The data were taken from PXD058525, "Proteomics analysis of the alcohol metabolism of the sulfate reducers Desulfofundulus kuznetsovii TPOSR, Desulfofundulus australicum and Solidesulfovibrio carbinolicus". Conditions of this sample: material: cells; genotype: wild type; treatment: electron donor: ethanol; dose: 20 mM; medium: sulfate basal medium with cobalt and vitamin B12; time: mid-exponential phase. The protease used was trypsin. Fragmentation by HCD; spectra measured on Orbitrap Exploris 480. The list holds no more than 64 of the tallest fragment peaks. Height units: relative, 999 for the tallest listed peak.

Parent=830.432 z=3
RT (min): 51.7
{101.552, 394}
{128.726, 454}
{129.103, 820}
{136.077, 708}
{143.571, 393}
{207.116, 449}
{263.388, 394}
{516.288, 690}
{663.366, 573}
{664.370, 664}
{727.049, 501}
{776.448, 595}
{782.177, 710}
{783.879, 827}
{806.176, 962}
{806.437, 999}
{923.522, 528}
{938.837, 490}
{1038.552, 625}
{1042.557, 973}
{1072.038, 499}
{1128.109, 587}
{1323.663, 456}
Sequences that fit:
1) AYIDDLREEFAKDFIFPMLR (prob. 90%)
PTMs: none | Elemental formula: C116H173N27O32S | Monoisotopic mass: 2488.2461 Da | Backbone bonds with an ion: 5 of 19 | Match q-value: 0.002 | From protein: Argininosuccinate synthase (argG, A0A4P6HL81) | Observed mass: 2488.274 Da | Stretches of unproven order: A1-K12, P17-R20
Fragment matches:
- 783.88: b13++
- 136.08: imm Y
- 516.29: y4
- 1038.55: y8
- 776.45: y6
- 663.37: y5
- 923.52: y7
- 207.12: a2